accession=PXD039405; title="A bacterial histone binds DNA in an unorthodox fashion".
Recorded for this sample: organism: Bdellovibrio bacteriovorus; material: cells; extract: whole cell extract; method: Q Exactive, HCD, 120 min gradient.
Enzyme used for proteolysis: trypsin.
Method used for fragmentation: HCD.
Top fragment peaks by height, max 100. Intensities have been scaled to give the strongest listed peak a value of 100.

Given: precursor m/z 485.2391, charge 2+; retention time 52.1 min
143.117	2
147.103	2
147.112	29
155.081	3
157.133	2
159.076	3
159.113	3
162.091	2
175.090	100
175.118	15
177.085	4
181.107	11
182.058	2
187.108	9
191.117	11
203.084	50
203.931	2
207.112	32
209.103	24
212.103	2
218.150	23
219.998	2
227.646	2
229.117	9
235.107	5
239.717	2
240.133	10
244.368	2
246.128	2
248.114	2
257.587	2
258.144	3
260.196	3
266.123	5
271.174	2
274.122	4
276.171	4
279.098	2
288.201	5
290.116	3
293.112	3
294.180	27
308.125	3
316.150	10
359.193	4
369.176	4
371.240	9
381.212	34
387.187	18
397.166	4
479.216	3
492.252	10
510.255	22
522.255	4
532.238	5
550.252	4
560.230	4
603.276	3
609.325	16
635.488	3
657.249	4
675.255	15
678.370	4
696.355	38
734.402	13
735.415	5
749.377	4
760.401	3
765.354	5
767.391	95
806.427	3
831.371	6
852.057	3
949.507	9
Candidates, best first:
  AMASVEYAK (almost certain, 99%)
Calculated monoisotopic mass: 968.4637 Da; Precursor mass error: -0.1 ppm; Matched intensity: 66%; Bond coverage: 7 of 8; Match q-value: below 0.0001; Protein match: Uncharacterized protein (B9G79_03775, A0A1Z3N5J8); Observed mass: 968.464 Da; Order taken from the database: A1-M2
Marked peaks: 175.090: a2 | 767.391: y7 | 203.084: b2 | 696.355: y6 | 381.212: y3 | 207.112: internal YA-CO | 147.112: y1 | 218.150: y2 | 510.255: y4 | 387.187: internal ASVE | 609.325: y5 | 240.133: internal ASV-H2O | 316.150: internal SVE | 187.108: internal SV | 229.117: internal VE | 235.107: internal YA | 749.377: y7-H2O | 274.122: b3 | 258.144: internal ASV | 479.216: internal SVEY | 159.113: internal SV-CO | 159.076: internal AS | 293.112: internal EY | 290.116: internal MAS | 246.128: a3
Likely also present: HAGMYDFK/2 at m/z 484.72, with 209.103: b2 | 266.123: b3 | 294.180: y2 | 397.166: b4 | 560.230: b5 | 675.255: b6 | 831.371: y7